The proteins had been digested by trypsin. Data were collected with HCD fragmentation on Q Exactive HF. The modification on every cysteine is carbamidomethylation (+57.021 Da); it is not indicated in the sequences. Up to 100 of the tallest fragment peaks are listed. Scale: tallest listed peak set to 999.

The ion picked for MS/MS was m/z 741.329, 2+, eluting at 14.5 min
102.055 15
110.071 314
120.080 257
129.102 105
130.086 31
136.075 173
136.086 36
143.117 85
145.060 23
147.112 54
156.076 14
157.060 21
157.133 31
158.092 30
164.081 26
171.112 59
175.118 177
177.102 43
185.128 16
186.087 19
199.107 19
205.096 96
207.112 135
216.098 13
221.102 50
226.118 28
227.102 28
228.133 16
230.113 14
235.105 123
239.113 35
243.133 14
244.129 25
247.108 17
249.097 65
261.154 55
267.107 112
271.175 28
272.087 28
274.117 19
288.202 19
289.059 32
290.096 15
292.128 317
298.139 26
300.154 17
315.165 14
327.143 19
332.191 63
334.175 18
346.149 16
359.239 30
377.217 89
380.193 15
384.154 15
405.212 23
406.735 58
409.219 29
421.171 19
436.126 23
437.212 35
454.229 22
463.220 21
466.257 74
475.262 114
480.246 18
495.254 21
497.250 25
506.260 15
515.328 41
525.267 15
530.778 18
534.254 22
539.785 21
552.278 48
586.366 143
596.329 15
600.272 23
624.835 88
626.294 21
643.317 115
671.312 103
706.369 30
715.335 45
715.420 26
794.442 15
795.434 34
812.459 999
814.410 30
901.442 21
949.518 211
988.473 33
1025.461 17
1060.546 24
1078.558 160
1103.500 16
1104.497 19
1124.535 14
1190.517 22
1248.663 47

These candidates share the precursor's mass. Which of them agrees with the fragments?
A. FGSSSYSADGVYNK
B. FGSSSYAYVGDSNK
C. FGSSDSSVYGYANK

Candidate C: FGSSDSSVYGYANK.

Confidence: 0.99
Marked peaks: 147.11 y1; 261.15 y2; 332.19 y3; 495.25 y4; 552.28 y5; 715.34 y6; 814.41 y7; 901.44 y8; 988.47 y9; 1103.50 y10; 1190.52 y11; 205.10 b2; 292.13 b3; 129.10 y1-H2O; 130.09 y1-NH3; 244.13 y2-NH3; 315.17 y3-NH3; 274.12 b3-H2O; 177.10 a2; 272.09 internal-SSD-H2O; 290.10 internal-SSD; 384.15 internal-YGY; 120.08 immonium F; 136.08 immonium Y; 1104.50 y10 isotope
Another precursor seems to contribute: AYGIEHPEAGVALR, 2+, precursor 741.89. Ions: 175.12 y1; 235.11 b2; 288.20 y2; 359.24 y3; 405.21 b4; 515.33 y5; 534.25 b5; 586.37 y6; 671.31 b6; 812.46 y8; 949.52 y9; 1025.46 b10; 1078.56 y10; 1124.54 b11; 1248.66 y12